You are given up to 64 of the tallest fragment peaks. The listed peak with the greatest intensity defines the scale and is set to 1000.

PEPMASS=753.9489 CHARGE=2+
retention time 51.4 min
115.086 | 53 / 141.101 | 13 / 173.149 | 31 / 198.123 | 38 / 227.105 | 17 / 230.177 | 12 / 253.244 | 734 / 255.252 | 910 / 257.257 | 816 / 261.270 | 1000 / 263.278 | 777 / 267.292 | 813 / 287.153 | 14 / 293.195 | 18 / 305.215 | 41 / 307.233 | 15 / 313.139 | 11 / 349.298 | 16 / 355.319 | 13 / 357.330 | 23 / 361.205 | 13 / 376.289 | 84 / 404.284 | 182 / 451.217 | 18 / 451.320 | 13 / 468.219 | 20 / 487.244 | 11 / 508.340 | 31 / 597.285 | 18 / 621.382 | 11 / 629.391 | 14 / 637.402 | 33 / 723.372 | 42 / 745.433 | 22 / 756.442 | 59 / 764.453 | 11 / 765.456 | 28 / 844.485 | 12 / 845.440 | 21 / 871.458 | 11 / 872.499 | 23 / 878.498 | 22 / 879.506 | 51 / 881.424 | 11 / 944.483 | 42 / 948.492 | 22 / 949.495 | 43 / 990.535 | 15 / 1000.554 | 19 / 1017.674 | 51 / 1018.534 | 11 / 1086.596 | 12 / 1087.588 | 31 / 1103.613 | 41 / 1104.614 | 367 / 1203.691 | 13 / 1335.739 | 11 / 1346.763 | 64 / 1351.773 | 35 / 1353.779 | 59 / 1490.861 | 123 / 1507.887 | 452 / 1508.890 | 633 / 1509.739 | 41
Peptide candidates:
#1 [+304.2071]-VPQNQQGK[+304.2071], 0.90
Chemical formula: C53[13C]14H113N15[15N]4O19
Monoisotopic mass: 1505.8811 Da
Precursor mass error: +1.4 ppm
Share of listed intensity explained: 6%
Bond coverage: 5 of 7
Residues whose order the peaks leave open: P2-Q3
Labelled peaks:
mz,ion
305.22,tag ion
376.29,a1
404.28,b1
451.32,y1
508.34,y2
629.39,b3
745.43,precursor-NH3²⁺
764.45,y4
878.50,y5
1086.60,y7-NH3
1103.61,y7

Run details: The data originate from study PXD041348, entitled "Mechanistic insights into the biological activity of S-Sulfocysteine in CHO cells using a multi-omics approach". Organism: Cricetulus griseus. Recorded for this sample: run type: fraction series; strain: CHO-K1 GS; material: cells; extract: tryptic peptides, high pH reversed-phase fraction; fraction: fraction 3. enzyme=trypsin. Recorded on timsTOF Pro.